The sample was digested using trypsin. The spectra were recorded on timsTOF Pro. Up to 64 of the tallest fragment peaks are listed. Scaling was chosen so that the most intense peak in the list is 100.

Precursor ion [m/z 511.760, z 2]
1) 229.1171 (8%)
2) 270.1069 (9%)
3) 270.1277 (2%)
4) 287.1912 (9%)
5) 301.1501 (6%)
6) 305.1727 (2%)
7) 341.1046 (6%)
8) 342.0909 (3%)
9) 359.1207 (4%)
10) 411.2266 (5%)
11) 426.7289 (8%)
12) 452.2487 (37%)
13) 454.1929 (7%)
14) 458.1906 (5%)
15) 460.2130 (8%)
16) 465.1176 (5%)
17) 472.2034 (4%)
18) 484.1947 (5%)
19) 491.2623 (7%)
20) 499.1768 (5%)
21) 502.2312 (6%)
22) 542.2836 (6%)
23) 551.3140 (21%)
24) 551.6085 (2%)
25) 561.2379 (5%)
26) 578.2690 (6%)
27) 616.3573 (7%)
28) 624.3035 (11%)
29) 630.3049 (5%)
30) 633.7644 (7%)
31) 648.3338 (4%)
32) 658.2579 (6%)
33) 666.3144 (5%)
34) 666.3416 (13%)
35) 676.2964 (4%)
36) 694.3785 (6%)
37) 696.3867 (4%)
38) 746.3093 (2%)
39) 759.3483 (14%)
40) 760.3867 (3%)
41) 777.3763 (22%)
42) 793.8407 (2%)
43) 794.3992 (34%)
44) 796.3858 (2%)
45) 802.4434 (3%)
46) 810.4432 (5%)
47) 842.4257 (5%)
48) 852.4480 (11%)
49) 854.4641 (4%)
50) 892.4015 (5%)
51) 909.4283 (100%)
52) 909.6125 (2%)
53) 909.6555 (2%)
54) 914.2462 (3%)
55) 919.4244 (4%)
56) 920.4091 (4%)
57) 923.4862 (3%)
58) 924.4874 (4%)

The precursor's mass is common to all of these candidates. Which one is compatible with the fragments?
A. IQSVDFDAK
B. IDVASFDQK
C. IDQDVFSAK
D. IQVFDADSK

C, IDQDVFSAK. Number of matched b and y ions: 1 for A, 4 for B, 7 for C and 1 for D.

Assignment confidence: 99%
Annotated peaks: {"909.4283": "y8", "452.2487": "y4", "794.3992": "y7", "777.3763": "y7-17", "551.3140": "y5", "666.3416": "y6", "229.1171": "b2", "454.1929": "b4-18", "892.4015": "y8-17", "648.3338": "y6-18", "359.1207": "internal DQD", "472.2034": "b4"}